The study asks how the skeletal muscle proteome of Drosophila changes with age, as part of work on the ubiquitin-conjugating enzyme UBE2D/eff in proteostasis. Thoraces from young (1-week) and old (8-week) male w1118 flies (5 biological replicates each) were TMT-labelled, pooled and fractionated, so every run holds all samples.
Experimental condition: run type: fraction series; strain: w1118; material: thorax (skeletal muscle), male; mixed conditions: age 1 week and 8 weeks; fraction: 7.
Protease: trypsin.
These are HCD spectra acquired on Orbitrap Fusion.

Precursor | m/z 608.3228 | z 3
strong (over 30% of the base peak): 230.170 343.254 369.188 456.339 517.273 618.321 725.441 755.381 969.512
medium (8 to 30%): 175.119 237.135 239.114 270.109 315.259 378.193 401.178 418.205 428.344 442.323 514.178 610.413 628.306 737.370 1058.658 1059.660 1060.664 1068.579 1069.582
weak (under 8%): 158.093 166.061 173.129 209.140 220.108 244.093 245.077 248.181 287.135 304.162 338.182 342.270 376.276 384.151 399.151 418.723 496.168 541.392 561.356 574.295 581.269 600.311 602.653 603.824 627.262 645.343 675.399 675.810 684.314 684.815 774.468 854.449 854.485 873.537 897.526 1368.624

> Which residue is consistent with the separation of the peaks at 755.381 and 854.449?
Delta = 99.068; match: valine (V) (residue mass 99.068).

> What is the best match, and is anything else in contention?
{"[TMT6plex]-ILPGDEDVHTVNER": "99%"}

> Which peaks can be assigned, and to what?
m/z 175.12: y1
m/z 304.16: y2
m/z 418.21: y3
m/z 517.27: y4
m/z 618.32: y5
m/z 755.38: y6
m/z 378.19: y6^2
m/z 854.45: y7
m/z 684.31: y12^2
m/z 343.25: b1
m/z 456.34: b2
m/z 610.41: b4
m/z 725.44: b5
m/z 854.49: b6
m/z 969.51: b7
m/z 1068.58: b8
m/z 158.09: y1-NH3
m/z 287.14: y2-NH3
m/z 401.18: y3-NH3
m/z 600.31: y5-H2O
m/z 737.37: y6-H2O
m/z 369.19: y6-H2O^2
m/z 418.72: y7-H2O^2
m/z 315.26: a1
m/z 428.34: a2
m/z 209.14: int(VH-CO)
m/z 237.14: int(VH)
m/z 239.11: int(HT)
m/z 244.09: int(NE)
m/z 245.08: int(DE)
m/z 270.11: int(PGD)
m/z 338.18: int(VHT)
m/z 399.15: int(PGDE)
m/z 514.18: int(PGDED)
m/z 230.17: intact tag
m/z 1069.58: b8 iso1